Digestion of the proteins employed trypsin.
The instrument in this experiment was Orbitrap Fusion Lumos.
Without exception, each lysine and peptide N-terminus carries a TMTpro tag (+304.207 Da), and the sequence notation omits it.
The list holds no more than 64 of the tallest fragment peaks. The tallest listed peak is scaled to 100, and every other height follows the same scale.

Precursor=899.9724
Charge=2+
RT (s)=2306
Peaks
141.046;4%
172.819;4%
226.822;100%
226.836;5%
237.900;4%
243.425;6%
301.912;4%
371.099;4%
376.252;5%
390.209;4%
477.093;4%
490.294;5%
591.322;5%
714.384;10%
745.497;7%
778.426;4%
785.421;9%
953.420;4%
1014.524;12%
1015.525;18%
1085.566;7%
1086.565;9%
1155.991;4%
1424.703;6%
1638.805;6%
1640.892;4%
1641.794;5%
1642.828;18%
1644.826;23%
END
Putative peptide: ANSHAPEAVVEGASR [very likely, 90%]
Modifications: only the fixed ones
Molecular formula: C69[13C]7H124N22[15N]2O26
Intensity explained: 22%
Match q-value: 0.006
Fragment assignments: 390.21: y4 | 1014.52: y10 | 1085.57: y11 | 376.25: b1 | 490.29: b2 | 714.38: b4 | 785.42: b5 | 591.32: b9++ | 1086.57: y11 iso1